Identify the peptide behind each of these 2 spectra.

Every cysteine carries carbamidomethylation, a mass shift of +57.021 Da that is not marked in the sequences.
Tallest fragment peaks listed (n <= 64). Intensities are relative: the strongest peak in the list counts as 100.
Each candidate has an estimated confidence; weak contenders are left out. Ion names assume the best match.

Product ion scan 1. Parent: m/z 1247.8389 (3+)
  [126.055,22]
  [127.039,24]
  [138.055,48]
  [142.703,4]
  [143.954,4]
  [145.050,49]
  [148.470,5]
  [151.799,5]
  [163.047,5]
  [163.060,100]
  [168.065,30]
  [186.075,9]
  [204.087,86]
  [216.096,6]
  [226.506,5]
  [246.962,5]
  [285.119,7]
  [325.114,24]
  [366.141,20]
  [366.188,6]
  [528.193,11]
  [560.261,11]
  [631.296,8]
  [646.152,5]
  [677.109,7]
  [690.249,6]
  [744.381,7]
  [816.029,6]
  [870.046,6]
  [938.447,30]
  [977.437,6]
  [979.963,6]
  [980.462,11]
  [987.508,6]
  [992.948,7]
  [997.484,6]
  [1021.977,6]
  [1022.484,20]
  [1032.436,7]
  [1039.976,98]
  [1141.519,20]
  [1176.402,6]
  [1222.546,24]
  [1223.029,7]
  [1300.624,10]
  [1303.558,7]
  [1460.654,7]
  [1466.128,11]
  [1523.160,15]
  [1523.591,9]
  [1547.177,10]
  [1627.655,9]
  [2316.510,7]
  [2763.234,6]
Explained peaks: oxonium HexNAc fragment at 138.06, oxonium HexNAc-2H2O at 168.07, oxonium HexNAc-H2O at 186.08, oxonium HexNAc at 204.09, b2 at 216.10, b3-18 at 285.12, oxonium HexHexNAc at 366.14, oxonium Hex2HexNAc at 528.19, y4 at 560.26, y5 at 631.30, y6 at 744.38, Y0^2 at 938.45, y8 at 987.51, Y1^2 at 1039.98, Y2^2 at 1141.52, Y3^2 at 1222.55, y11 at 1300.62, Y4^2 at 1303.56, y12 at 1460.65
Putative peptide: N[+1864.6342]TSICPTDKDLAPQCR isolated at M+1, probability 0.90
Bonds covered: 7 of 15
Organism: Dictyostelium discoideum

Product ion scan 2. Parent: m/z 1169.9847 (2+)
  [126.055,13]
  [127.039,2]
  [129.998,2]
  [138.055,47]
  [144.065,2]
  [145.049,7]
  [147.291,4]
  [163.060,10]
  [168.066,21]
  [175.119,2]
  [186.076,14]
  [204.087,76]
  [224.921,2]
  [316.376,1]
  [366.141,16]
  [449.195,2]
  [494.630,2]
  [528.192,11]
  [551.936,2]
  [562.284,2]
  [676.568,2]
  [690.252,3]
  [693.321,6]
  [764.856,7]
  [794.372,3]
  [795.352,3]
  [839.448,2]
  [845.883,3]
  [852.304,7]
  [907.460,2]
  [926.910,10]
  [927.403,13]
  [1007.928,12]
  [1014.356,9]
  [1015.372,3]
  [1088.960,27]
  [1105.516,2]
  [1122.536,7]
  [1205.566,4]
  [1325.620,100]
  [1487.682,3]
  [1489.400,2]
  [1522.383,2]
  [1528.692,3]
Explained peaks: oxonium HexNAc fragment at 138.06, oxonium HexNAc fragment at 144.07, oxonium HexNAc-2H2O at 168.07, y1 at 175.12, oxonium HexNAc-H2O at 186.08, oxonium HexNAc at 204.09, oxonium HexHexNAc at 366.14, y3 at 449.20, oxonium Hex2HexNAc at 528.19, y4 at 562.28, y5 at 693.32, Y2^2 at 764.86, y6 at 794.37, Y3^2 at 845.88, y7 at 907.46, Y4^2 at 926.91, Y5^2 at 1007.93, Y0 at 1122.54, Y1 at 1325.62, Y2 at 1528.69
Putative peptide: TN[+1216.4229]ITMLCNR, probability 0.90
Bonds covered: 6 of 8
Organism: Dictyostelium discoideum

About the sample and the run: The sample was sourced from Dictyostelium discoideum. The enzyme used for digestion was trypsin. Fragmentation by HCD; spectra measured on Q Exactive Plus.